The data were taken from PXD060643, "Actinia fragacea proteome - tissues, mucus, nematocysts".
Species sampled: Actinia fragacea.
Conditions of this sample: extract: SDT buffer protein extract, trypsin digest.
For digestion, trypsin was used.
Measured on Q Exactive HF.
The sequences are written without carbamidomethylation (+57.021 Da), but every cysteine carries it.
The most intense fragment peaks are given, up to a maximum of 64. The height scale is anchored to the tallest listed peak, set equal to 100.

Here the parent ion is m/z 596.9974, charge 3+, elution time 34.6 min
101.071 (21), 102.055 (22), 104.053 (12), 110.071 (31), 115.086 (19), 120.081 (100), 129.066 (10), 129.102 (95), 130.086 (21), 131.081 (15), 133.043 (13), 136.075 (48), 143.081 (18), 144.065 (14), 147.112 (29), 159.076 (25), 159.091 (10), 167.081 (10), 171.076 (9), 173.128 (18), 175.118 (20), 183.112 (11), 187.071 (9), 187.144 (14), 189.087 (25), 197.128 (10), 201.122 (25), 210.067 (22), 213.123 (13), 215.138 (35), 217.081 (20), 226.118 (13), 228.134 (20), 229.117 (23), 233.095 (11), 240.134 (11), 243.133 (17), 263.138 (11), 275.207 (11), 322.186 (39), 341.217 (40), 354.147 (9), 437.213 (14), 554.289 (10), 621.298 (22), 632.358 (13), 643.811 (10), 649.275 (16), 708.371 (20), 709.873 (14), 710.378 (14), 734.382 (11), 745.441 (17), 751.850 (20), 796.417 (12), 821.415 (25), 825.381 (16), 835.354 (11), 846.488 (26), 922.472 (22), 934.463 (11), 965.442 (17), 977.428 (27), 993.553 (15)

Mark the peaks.
102.055	imm. E
120.081	imm. F
129.102	y(1)-18
130.086	y(1)-17
147.112	y(1)
215.138	a(2)
226.118	internal PAG
243.133	b(2)
275.207	y(2)
632.358	y(5)
709.873	y(13)^2
710.378	y(13)^2 13C
745.441	y(6)
796.417	b(8)
846.488	y(7)
993.553	y(8)

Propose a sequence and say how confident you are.
IEKPAGEAFTLEDIKK - 0.99

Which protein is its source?
Alanine--glyoxylate aminotransferase (LOC116300507, A0A6P8I9I0, Actinia tenebrosa), residues 130 to 145.

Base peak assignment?
That's imm. F at m/z 120.081, in other words the immonium ion of phenylalanine.

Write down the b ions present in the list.
b2 and b8.

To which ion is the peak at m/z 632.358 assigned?
m/z 632.358 is due to y(5), that is, the last 5 residues (EDIKK), charge 1+.